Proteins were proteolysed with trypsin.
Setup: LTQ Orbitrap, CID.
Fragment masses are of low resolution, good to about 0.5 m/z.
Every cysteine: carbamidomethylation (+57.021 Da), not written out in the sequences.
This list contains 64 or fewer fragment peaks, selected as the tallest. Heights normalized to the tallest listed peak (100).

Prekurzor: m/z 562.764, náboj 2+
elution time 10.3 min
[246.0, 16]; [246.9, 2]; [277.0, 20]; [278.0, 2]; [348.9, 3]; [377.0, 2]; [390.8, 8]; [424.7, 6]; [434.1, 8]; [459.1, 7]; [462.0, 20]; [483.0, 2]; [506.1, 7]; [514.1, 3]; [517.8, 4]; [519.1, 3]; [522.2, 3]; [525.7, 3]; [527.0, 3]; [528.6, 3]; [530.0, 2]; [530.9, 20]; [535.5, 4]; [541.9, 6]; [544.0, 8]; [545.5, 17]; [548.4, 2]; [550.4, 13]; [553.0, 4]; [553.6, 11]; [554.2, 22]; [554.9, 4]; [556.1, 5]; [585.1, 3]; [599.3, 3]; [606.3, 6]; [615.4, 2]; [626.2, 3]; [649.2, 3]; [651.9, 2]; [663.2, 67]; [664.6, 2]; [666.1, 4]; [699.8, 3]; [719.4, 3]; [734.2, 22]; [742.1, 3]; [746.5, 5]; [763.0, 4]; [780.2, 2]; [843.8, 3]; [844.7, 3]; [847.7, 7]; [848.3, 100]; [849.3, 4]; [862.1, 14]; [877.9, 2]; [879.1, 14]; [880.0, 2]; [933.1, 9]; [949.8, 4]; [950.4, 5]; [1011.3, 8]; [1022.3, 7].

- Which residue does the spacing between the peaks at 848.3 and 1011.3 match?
  Between the peaks lies a gap of 163.0, matching methionine (M) with dioxidation, for which the residue mass is 163.0.

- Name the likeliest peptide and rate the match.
  LM[Dioxidation]NAGM[Oxidation]NVAR (probable)

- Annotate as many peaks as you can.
  * 246.0 = y2
* 277.0 = b2
* 434.1 = a4
* 459.1 = y4
* 462.0 = b4
* 519.1 = b5
* 553.6 = prec-18^2+
* 663.2 = y6
* 666.1 = b6
* 734.2 = y7
* 763.0 = b7-17
* 780.2 = b7
* 848.3 = y8
* 849.3 = y8 isotope
* 879.1 = b8
* 880.0 = b8 isotope
* 950.4 = b9
* 1011.3 = y9

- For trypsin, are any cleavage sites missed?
  Missed cleavages: none.

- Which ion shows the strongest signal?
  That peak, m/z 848.3, is y8: the last 8 residues (NAGMNVAR), charge 1+.

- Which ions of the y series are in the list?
  y2, y4, y6, y7, y8 and y9.

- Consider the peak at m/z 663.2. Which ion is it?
  The peak at m/z 663.2 is the ion y6, which here means the last 6 residues (GMNVAR), charge 1+.